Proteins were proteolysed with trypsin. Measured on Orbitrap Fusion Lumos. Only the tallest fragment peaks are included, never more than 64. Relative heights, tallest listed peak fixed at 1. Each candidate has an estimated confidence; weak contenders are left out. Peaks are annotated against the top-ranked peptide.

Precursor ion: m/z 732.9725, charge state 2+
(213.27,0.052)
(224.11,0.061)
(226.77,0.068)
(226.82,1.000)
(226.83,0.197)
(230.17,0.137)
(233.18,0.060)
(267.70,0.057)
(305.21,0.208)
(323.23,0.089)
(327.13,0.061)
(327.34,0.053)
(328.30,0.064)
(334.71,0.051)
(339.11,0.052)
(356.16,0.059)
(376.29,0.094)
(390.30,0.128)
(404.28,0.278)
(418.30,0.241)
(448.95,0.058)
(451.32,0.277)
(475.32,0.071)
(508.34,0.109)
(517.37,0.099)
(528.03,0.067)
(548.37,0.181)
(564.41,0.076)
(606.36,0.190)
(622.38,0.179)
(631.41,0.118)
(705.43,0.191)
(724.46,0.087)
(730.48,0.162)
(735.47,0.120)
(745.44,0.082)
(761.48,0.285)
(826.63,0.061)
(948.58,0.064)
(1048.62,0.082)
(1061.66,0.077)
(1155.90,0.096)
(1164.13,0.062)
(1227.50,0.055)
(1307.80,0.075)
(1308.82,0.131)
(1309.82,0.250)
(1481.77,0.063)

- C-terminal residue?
  The residue is lysine (K).

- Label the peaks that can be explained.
  451.32 y1 +K(tmtpro) | 508.34 y2 +G | 622.38 y3 +N | 735.47 y4 +I | 948.58 y6 +NV | 1061.66 y7 +I | 404.28 b1 +(tmtpro)-V | 517.37 b2 +I | 631.41 b3 +N | 730.48 b4 +V | 376.29 a1 | 724.46 precursor-NH3^2 | 305.21 whole tag

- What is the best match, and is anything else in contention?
  (tmtpro)-VINVINGK(tmtpro)
Match confidence: 99%
Could also be: none